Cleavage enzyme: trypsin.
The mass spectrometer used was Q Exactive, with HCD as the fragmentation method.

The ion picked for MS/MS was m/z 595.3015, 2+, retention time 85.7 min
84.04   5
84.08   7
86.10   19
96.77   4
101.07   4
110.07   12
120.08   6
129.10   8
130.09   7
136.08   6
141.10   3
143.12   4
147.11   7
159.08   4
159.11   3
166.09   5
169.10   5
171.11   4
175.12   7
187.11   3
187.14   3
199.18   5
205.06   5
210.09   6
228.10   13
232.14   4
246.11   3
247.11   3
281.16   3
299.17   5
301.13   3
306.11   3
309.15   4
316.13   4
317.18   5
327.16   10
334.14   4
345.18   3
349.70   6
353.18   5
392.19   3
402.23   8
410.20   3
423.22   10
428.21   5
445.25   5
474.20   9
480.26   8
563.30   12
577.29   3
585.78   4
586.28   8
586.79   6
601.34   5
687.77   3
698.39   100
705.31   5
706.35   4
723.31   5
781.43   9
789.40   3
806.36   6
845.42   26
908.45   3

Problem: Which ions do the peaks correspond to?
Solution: y1 175.12 | y2 232.14 | y4 445.25 | y6 601.34 | y7 698.39 | y7^2+ 349.70 | y8 845.42 | y8^2+ 423.22 | b2 159.08 | b3 246.11 | b4 345.18 | y8-CH4SO 781.43 | b3-H2O 228.10 | b4-H2O 327.16 | b5-CH4SO 428.21 | b5-H2O 474.20 | a4 317.18 | prec-CH4SO^2+ 563.30 | internal SV-CO 159.11 | internal SV-H2O 169.10 | internal SV 187.11 | internal VM[Oxidation] 247.11 | internal SVM[Oxidation]-H2O 316.13 | internal SVM[Oxidation] 334.14

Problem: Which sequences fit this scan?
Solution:
* GTSVM[Oxidation]PGVNVGR (high, 99%)

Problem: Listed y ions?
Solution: y1, y2, y4, y6, y7 and y8.

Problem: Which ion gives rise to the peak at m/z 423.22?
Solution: The peak at m/z 423.22 is the ion y8^2+, which here means the last 8 residues (MPGVNVGR), charge 2+.

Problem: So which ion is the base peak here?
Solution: The peak at m/z 698.39 comes from y7, that is, the last 7 residues (PGVNVGR), charge 1+.